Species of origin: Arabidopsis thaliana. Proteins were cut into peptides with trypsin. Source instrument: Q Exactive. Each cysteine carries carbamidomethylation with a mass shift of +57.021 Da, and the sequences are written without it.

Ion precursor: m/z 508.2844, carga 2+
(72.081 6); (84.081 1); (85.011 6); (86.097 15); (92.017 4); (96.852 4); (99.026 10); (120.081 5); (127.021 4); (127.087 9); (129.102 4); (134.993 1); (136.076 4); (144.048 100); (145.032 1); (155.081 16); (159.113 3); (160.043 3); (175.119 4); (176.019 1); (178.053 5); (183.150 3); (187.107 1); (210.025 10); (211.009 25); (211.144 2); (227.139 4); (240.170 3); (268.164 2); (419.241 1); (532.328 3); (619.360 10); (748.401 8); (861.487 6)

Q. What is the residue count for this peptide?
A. Length: 9 residues.

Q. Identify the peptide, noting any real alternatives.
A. GPLESLMIR
Confidence: high, 99%
Other contenders: -

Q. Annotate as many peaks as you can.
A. 155.081 (b2); 86.097 (Imm-L/I); 619.360 (y5); 127.087 (a2); 748.401 (y6); 861.487 (y7); 175.119 (y1); 532.328 (y4); 240.170 (a3); 268.164 (b3); 419.241 (y3)

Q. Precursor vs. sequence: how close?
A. With a calculated m/z of 508.2839, the error comes to +1.0 ppm.